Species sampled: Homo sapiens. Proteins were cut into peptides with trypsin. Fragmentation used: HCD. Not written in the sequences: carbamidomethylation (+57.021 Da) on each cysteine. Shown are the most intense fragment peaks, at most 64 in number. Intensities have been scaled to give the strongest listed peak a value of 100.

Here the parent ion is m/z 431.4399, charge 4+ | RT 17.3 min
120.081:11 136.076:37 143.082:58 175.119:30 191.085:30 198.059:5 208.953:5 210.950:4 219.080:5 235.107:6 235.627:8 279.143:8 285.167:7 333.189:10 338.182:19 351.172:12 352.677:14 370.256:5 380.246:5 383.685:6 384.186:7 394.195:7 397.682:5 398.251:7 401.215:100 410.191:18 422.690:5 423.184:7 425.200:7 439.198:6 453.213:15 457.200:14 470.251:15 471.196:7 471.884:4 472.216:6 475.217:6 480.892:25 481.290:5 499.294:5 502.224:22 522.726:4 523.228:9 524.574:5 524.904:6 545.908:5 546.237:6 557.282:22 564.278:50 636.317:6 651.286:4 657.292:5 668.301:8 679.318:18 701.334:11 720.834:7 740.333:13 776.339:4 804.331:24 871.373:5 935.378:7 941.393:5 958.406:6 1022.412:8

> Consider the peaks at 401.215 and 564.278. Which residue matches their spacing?
That is a gap of 163.063, so it matches tyrosine (Y) (residue mass 163.063).

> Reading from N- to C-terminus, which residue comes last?
Arginine (R)

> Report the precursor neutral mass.
1721.730 Da. Working: subtract the proton mass 1.00728 from the m/z, then multiply by 4.

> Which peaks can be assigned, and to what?
175.119: y1
401.215: y3
564.278: y4
701.334: y5
351.172: y5^2
679.318: y11^2
453.213: y11^3
502.224: y12^3
545.908: y13^3
219.080: b2
1022.412: b9
384.186: y3-NH3
958.406: b9-CH4SO
191.085: a2
472.216: internal GERE
136.076: imm(Y)
546.237: y13^3 M+1

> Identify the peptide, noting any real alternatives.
{"SMM[+15.9949]GEREGQHYPER": "95%", "SM[+15.9949]MGEREGQHYPER": "5%"}
The peaks do not settle the modification site.

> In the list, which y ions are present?
y1, y3, y4, y5, y11, y12 and y13.

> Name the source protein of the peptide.
Scaffold attachment factor B1 (SAFB, Q15424), residues 770 to 783.